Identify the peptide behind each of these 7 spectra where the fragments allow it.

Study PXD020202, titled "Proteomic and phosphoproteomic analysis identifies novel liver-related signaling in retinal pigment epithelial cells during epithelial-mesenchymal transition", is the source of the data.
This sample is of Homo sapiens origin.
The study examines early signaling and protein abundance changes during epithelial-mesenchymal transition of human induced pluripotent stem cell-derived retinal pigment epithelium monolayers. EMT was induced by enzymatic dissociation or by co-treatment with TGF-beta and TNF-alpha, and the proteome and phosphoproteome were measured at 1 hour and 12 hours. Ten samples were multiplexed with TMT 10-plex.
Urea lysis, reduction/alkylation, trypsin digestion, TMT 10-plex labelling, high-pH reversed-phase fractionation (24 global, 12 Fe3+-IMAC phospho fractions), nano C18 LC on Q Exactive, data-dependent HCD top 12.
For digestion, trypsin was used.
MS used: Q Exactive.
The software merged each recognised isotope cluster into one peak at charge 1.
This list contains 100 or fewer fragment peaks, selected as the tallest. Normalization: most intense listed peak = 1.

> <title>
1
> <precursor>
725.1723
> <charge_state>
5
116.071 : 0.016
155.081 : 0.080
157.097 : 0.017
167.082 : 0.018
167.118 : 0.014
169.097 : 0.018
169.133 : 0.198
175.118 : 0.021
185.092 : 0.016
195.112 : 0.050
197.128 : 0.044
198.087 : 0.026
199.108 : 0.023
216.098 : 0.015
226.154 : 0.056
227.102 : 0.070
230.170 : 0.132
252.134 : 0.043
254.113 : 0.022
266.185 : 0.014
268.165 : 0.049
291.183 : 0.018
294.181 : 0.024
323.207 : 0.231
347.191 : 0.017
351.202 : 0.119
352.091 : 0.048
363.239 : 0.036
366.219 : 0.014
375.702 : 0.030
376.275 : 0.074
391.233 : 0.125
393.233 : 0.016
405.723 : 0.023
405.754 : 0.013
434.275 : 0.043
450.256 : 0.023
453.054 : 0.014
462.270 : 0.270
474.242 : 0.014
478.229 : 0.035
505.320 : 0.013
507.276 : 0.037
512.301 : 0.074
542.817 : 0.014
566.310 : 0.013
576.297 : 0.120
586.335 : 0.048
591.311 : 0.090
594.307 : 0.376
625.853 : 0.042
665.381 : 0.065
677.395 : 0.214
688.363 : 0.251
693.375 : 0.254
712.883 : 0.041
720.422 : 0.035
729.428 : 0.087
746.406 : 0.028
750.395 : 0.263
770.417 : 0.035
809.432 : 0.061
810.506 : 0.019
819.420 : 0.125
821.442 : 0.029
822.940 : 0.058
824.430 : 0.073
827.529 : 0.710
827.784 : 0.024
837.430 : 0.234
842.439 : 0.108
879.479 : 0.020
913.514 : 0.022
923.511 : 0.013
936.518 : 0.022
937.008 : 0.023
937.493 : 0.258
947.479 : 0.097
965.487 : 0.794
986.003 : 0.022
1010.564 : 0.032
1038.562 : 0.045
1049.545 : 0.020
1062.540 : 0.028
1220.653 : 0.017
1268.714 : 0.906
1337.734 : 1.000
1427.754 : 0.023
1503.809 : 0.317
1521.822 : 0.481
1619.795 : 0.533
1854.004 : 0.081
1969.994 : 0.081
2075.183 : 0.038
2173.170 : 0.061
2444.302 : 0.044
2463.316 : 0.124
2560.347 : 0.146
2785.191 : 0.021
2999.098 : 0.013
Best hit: (+229.16)-YGGSVGSQPPPVAPEPGPVPSS(+79.97)PSQEPPTK(+229.16)R (confidence 95%)
Chemical formula: C152[13C]8H252N39[15N]2O52P | Source protein: UBX domain-containing protein 1 (UBXN1, Q04323) | Position in protein: 179-209 | Measured neutral mass: 3620.825 Da
Identified fragments: 1337.734 -> y10-H3PO4 | 1268.714 -> y9 | 965.487 -> b8 | 827.529 -> y5 | 1619.795 -> y12 | 1521.822 -> y12-H3PO4 | 594.307 -> b4 | 462.270 -> internal-PPPVA | 750.395 -> b6 | 937.493 -> a8 | 693.375 -> b5 | 837.430 -> b7 | 169.133 -> internal-PV-CO | 230.170 -> intact tag | 391.233 -> internal-PPPV | 819.420 -> b7-H2O | 576.297 -> b4-H2O | 351.202 -> internal-PGPV | 947.479 -> b8-H2O | 591.311 -> internal-PPVAPE | 1969.994 -> y16 | 155.081 -> internal-PG | 227.102 -> internal-PE | 665.381 -> a5 | 809.432 -> a7 | 195.112 -> internal-PP | 268.165 -> internal-PVA | 352.091 -> internal-PSS(+79.97) | 586.335 -> y8(2+) | 197.128 -> internal-PV | 252.134 -> internal-PGP | 625.853 -> y9-H2O(2+) | 712.883 -> y11-H3PO4(2+) | 507.276 -> b3 | 478.229 -> internal-PEPGP | 1062.540 -> b9 | 198.087 -> internal-SQ-H2O | 294.181 -> internal-PPV | 199.108 -> internal-PT | 450.256 -> b2 | 936.518 -> y16-H3PO4(2+) | 175.118 -> y1 | 810.506 -> y5-NH3 | 169.097 -> internal-AP | 167.082 -> internal-PS-H2O | 157.097 -> internal-VG | 185.092 -> internal-PS | 393.233 -> b1 | 216.098 -> internal-SQ | 167.118 -> internal-PP-CO | 542.817 -> y7(2+) | 566.310 -> a4 | 405.754 -> y5-NH3(2+)

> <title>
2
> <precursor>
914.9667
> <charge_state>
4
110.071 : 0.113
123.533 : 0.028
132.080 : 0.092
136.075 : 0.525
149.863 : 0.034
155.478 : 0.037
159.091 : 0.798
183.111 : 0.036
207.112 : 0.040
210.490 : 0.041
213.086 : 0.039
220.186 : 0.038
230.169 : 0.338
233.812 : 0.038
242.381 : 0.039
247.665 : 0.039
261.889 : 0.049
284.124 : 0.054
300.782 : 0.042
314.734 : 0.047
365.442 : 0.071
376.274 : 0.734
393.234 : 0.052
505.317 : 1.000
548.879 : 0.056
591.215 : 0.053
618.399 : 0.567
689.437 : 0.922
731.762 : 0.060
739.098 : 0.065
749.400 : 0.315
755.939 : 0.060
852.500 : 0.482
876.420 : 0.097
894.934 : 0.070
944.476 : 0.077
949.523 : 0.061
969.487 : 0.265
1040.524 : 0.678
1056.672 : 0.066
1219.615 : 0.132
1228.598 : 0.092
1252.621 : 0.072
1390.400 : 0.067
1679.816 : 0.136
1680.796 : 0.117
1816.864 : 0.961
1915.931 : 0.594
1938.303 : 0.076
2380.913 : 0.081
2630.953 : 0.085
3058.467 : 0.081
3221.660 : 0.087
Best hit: (+229.16)-YLNEYGAPDAGGLEHVPLGWSYWYALEK(+229.16) (confidence 99%)
Chemical formula: C168[13C]8H248N36[15N]2O47 | Source protein: N-acetylglucosamine-6-sulfatase (GNS, P15586) | Position in protein: 150-177 | Measured neutral mass: 3655.838 Da
Identified fragments: 505.317 -> y2 | 1816.864 -> b15 | 689.437 -> y4 | 159.091 -> immonium W | 376.274 -> y1 | 1040.524 -> b7 | 1915.931 -> b16 | 618.399 -> y3 | 136.075 -> immonium Y | 852.500 -> y5 | 230.169 -> intact tag | 749.400 -> b4 | 969.487 -> b6 | 1679.816 -> b14 | 1219.615 -> precursor(3+) | 110.071 -> immonium H | 1228.598 -> b21(2+) | 284.124 -> internal-APD | 393.234 -> b1 | 213.086 -> internal-PD

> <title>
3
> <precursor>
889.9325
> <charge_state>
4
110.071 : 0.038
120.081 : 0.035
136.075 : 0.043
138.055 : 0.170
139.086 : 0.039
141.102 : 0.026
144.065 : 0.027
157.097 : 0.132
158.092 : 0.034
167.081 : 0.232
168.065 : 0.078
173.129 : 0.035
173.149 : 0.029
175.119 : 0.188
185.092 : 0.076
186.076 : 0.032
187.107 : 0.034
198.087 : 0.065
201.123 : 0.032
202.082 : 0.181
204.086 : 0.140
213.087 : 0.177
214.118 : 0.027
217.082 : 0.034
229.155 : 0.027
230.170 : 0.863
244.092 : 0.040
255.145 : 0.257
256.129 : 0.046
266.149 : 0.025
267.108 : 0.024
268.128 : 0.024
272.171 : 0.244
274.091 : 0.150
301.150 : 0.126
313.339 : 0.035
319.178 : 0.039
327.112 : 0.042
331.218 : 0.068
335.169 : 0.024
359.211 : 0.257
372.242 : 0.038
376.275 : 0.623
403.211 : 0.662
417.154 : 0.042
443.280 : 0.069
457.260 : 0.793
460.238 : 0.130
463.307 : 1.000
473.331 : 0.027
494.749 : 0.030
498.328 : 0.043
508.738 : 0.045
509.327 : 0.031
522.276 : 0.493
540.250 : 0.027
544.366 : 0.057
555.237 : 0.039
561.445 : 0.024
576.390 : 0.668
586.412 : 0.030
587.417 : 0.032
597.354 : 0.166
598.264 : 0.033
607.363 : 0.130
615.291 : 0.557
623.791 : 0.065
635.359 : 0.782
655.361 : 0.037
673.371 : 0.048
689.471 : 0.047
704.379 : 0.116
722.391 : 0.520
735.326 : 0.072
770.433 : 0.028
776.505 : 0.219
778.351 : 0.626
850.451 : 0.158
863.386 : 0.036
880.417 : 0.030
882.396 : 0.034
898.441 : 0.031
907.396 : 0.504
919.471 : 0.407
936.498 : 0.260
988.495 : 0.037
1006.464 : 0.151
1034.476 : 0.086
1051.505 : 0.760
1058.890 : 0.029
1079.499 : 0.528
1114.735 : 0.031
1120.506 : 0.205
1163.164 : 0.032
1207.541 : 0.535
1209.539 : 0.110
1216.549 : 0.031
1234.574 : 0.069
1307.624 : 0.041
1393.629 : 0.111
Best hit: (+229.16)-SGT(+79.97)PTQDEM(+15.99)MDK(+229.16)PTSSSVDTMSLLSK(+229.16) (confidence 85%)
Chemical formula: C136[13C]12H250N32[15N]3O56PS3 | Source protein: Regulation of nuclear pre-mRNA domain-containing protein 2 (RPRD2, Q5VT52) | Position in protein: 730-755 | Measured neutral mass: 3555.701 Da
Identified fragments: 463.307 -> y2 | 230.170 -> intact tag | 457.260 -> b3-H3PO4 | 576.390 -> y3 | 376.275 -> y1 | 776.505 -> y5 | 735.326 -> b5-H2O | 689.471 -> y4 | 555.237 -> b3 | 655.361 -> y10(2+) | 863.386 -> b6-H2O | 898.441 -> b7-H3PO4

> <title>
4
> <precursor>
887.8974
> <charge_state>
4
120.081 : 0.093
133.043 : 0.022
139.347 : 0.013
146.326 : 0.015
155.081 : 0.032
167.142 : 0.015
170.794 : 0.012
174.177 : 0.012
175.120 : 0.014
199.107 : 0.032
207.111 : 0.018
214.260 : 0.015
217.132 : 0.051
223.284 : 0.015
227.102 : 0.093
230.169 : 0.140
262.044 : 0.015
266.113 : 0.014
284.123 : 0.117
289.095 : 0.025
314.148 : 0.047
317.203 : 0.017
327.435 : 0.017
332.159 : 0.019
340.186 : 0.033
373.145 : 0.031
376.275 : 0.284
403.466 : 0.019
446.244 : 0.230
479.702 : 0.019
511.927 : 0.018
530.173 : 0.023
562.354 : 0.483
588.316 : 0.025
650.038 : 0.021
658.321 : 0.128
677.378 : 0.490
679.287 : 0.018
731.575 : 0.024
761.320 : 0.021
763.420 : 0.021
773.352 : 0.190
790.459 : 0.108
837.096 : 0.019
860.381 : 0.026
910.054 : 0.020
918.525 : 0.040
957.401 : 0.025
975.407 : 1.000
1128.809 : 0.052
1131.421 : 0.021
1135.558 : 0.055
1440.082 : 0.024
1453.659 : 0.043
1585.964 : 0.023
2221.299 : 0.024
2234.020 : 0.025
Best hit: (+229.16)-SEPDDSDPFSFDGPEIMGC(+57.02)TGC(+57.02)QIDWK(+229.16) (confidence 99%)
Chemical formula: C147[13C]8H228N34[15N]2O53S3 | Source protein: Nucleosome assembly protein 1-like 1 (NAP1L1, P55209) | Position in protein: 237-263 | Measured neutral mass: 3547.560 Da
Identified fragments: 975.407 -> b7 | 677.378 -> y3 | 562.354 -> y2 | 376.275 -> y1 | 446.244 -> b2 | 773.352 -> b5 | 230.169 -> intact tag | 658.321 -> b4 | 284.123 -> internal-GPE | 790.459 -> y4 | 120.081 -> immonium F | 227.102 -> internal-EP | 1135.558 -> y7 | 314.148 -> internal-PFS-H2O | 918.525 -> y5 | 340.186 -> internal-PEI | 155.081 -> internal-GP | 199.107 -> internal-EP-CO | 860.381 -> b6 | 289.095 -> internal-C(+57.02)Q | 957.401 -> b7-H2O | 530.173 -> internal-PDDSD | 133.043 -> immonium C(cam) | 332.159 -> internal-PFS | 317.203 -> b1 | 266.113 -> internal-GPE-H2O

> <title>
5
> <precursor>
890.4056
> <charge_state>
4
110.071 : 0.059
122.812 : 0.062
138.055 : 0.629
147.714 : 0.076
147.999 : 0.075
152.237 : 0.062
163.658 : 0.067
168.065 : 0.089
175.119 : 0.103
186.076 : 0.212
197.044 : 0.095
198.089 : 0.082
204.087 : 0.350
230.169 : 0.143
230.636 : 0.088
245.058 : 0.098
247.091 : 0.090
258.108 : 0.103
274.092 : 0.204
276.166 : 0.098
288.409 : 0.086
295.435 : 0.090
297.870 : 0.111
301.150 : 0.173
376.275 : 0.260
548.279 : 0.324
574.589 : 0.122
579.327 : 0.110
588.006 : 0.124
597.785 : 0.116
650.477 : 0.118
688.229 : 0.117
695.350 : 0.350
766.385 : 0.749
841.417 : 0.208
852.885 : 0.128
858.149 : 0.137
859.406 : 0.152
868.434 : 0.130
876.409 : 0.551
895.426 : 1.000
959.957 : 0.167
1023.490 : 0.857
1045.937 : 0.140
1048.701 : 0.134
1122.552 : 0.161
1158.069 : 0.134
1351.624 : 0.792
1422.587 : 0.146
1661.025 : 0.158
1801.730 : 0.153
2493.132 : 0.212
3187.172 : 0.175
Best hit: (+229.16)-S(+79.97)ASAC(+57.02)STPTHTPQDSLTGVGGDVQEAFAQSSR (confidence 40%); (+229.16)-SAS(+79.97)AC(+57.02)STPTHTPQDSLTGVGGDVQEAFAQSSR (confidence 20%); (+229.16)-SASAC(+57.02)S(+79.97)TPTHTPQDSLTGVGGDVQEAFAQSSR (confidence 15%); (+229.16)-SASAC(+57.02)ST(+79.97)PTHTPQDSLTGVGGDVQEAFAQSSR (confidence 10%)
Source protein: Dystrobrevin alpha (DTNA, Q9Y4J8) | Position in protein: 579-610 | Measured neutral mass: 3557.593 Da
Identified fragments, assuming the first: 895.426 -> y8 | 1023.490 -> y9 | 1351.624 -> y13 | 766.385 -> y7 | 876.409 -> b7-H3PO4 | 695.350 -> y6 | 548.279 -> y5 | 1122.552 -> y10 | 230.169 -> intact tag | 258.108 -> internal-QE | 175.119 -> y1 | 110.071 -> immonium H

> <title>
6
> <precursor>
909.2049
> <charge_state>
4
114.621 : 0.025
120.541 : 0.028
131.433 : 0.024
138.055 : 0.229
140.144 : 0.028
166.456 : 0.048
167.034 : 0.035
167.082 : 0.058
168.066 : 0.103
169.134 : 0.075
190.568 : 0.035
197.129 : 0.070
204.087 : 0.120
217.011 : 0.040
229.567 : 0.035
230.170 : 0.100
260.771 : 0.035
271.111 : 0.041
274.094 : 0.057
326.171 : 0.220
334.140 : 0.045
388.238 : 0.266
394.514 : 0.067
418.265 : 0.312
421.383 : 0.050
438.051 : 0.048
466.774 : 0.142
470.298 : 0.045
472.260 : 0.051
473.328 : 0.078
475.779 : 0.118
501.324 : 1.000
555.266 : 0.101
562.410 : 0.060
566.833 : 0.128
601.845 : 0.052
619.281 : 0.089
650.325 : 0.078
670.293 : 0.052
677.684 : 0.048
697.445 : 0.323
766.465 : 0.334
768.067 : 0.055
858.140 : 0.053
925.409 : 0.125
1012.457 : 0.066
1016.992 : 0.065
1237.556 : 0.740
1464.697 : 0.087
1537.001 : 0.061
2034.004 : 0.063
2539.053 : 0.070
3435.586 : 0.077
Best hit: (+229.16)-SALPVS(+79.97)PSISSAPVPVEIENLPQSPGTDQHDR (confidence 85%); (+229.16)-SALPVSPS(+79.97)ISSAPVPVEIENLPQSPGTDQHDR (confidence 5%)
Chemical formula: C151[13C]4H251N41[15N]O56P | Source protein: Band 4.1-like protein 5 (EPB41L5, Q9HCM4) | Position in protein: 413-444 | Measured neutral mass: 3632.790 Da
Identified fragments, assuming the first: 501.324 -> b3 | 1237.556 -> y11 | 766.465 -> b6-H3PO4 | 697.445 -> b5 | 388.238 -> b2 | 326.171 -> internal-PVE | 925.409 -> y8 | 555.266 -> y4 | 230.170 -> intact tag | 619.281 -> y11(2+) | 1464.697 -> y13 | 473.328 -> a3 | 169.134 -> internal-PV-CO | 197.129 -> internal-PV | 1012.457 -> y9 | 670.293 -> y5

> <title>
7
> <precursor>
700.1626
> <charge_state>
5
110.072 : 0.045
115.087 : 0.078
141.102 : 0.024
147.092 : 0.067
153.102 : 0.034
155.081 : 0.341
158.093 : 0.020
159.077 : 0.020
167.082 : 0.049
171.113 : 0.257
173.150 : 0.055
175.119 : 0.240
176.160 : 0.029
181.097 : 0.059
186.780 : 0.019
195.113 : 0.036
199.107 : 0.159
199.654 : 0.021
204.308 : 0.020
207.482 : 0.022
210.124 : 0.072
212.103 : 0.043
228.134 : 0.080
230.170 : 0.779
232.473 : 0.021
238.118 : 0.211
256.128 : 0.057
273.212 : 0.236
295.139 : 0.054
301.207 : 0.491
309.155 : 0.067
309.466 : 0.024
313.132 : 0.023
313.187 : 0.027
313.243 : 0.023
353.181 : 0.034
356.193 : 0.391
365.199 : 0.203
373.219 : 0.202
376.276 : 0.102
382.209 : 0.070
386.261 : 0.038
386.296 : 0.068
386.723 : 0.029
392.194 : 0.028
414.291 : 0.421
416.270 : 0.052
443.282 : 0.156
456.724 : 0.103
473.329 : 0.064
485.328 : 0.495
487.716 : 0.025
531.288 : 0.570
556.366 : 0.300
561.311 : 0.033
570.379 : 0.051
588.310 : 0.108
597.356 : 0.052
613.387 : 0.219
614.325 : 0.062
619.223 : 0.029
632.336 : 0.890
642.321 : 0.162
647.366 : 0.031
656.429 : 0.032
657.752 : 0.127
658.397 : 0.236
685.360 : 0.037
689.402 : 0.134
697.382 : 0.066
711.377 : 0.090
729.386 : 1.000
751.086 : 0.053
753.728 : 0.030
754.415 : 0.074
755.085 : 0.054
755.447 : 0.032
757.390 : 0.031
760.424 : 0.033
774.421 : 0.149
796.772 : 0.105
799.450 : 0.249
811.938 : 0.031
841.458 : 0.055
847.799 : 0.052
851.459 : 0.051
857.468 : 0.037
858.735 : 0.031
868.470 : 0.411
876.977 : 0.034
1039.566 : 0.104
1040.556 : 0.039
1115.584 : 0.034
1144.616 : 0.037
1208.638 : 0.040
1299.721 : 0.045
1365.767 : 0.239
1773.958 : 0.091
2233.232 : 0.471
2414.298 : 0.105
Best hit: (+229.16)-ALAAGADS(+79.97)PK(+229.16)TEEARPSPAPGPGTPTGTPTR (confidence 75%); (+229.16)-ALAAGADSPK(+229.16)T(+79.97)EEARPSPAPGPGTPTGTPTR (confidence 5%)
Measured neutral mass: 3495.777 Da
Identified fragments, assuming the first: 729.386 -> y7 | 632.336 -> y6 | 230.170 -> intact tag | 531.288 -> y5 | 485.328 -> b3 | 301.207 -> b1 | 414.291 -> b2 | 868.470 -> b8-H3PO4 | 356.193 -> y3-NH3 | 155.081 -> internal-PG | 556.366 -> b4 | 171.113 -> internal-TP-CO | 799.450 -> b7 | 175.119 -> y1 | 273.212 -> a1 | 613.387 -> b5 | 238.118 -> internal-SPA-H2O | 365.199 -> y7(2+) | 373.219 -> y3 | 199.107 -> internal-TP | 711.377 -> y7-H2O | 386.296 -> a2 | 309.155 -> internal-PGPG | 614.325 -> y6-H2O | 181.097 -> internal-TP-H2O | 256.128 -> internal-SPA | 841.458 -> b13-H3PO4(2+) | 212.103 -> internal-GPG | 1208.638 -> y22-H2O(2+) | 353.181 -> internal-PSPA | 876.977 -> b14-H3PO4(2+) | 313.187 -> internal-LAAG | 158.093 -> y1-NH3 | 159.077 -> internal-GT